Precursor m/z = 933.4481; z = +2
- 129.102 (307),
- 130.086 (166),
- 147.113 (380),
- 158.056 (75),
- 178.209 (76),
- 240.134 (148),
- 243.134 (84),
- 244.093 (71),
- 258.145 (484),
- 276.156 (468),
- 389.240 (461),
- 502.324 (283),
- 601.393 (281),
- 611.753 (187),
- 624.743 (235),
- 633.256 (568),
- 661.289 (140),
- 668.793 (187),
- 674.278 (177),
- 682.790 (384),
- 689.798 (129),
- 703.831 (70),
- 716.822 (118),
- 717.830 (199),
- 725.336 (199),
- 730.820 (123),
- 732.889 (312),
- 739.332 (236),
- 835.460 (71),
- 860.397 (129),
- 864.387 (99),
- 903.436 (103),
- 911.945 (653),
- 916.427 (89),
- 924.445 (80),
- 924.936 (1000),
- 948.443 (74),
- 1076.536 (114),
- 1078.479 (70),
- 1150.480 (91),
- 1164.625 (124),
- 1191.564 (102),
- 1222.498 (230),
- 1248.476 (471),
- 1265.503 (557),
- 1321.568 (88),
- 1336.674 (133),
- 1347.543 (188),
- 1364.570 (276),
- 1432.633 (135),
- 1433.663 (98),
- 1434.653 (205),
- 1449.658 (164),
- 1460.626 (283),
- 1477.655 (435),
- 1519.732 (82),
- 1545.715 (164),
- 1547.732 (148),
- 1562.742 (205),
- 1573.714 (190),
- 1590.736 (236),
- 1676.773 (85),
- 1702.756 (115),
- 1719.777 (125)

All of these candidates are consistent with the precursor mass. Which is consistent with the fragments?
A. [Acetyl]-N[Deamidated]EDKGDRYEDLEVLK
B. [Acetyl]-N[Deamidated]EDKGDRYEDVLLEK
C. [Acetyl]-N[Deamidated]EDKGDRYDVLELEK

The answer is B, [Acetyl]-N[Deamidated]EDKGDRYEDVLLEK. A count of matched b and y ions gives 11 for A, 18 for B and 11 for C.

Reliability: probable
Peak labels:
  129.102 y1-H2O
  130.086 y1-NH3
  147.113 y1
  243.134 internal LE
  258.145 y2-H2O
  276.156 y2
  389.240 y3
  502.324 y4
  601.393 y5
  624.743 b10-NH3 2+
  633.256 b10 2+
  674.278 b11-NH3 2+
  682.790 b11 2+
  730.820 b12-NH3 2+
  732.889 y12 2+
  739.332 b12 2+
  860.397 b14 2+
  924.445 parent-H2O 2+
  924.936 parent-NH3 2+
  1150.480 b9
  1164.625 y9
  1248.476 b10-NH3
  1265.503 b10
  1336.674 y11
  1347.543 b11-NH3
  1364.570 b11
  1449.658 a12
  1460.626 b12-NH3
  1477.655 b12
  1562.742 y13-NH3
  1573.714 b13-NH3
  1590.736 b13
  1702.756 b14-NH3
  1719.777 b14